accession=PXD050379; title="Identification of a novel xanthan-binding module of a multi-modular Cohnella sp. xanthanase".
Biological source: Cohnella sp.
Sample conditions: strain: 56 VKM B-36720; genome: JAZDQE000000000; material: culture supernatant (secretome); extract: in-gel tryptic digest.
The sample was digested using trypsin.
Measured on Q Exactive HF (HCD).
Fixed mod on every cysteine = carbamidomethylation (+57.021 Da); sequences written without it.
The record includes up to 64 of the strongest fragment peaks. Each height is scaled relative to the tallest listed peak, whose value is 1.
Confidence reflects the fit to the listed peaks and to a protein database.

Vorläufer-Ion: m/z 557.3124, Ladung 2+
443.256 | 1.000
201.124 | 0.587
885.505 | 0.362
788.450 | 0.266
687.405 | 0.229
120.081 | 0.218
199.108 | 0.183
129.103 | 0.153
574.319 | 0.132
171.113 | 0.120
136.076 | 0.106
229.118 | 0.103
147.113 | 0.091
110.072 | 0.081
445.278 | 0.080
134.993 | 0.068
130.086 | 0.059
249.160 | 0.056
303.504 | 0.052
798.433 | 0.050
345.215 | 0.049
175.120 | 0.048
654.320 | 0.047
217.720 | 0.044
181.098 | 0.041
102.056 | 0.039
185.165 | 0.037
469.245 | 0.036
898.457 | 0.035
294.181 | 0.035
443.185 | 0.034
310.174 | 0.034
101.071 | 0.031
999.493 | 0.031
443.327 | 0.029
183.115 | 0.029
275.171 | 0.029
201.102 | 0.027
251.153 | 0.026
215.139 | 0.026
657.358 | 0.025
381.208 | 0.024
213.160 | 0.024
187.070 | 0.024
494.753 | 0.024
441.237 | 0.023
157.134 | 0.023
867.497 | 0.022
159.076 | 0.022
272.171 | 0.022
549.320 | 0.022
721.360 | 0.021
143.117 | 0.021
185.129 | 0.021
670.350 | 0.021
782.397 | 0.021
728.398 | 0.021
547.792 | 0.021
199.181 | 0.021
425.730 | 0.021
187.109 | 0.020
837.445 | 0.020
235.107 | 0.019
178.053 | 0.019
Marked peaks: 102.056 imm. E, 129.103 y1-H2O, 130.086 y1-NH3, 143.117 internal GI-CO, 147.113 y1, 159.076 internal EG-CO, 171.113 internal GI, 181.098 internal PT-H2O, 187.070 internal EG, 199.108 internal PT, 201.124 a2, 215.139 internal TL, 229.118 b2, 275.171 y3, 441.237 internal PTLE, 443.256 y9²⁺, 445.278 y5, 574.319 y6, 687.405 y7, 788.450 y8, 867.497 y9-H2O, 885.505 y9
Assignment: DIPTLEGIGAK
Probability correct: 99%
Lower-ranked matches: none
Chemical formula: C49H84N12O17 | Calculated mass: 1112.6077 Da | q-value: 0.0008 | Measured neutral mass: 1112.610 Da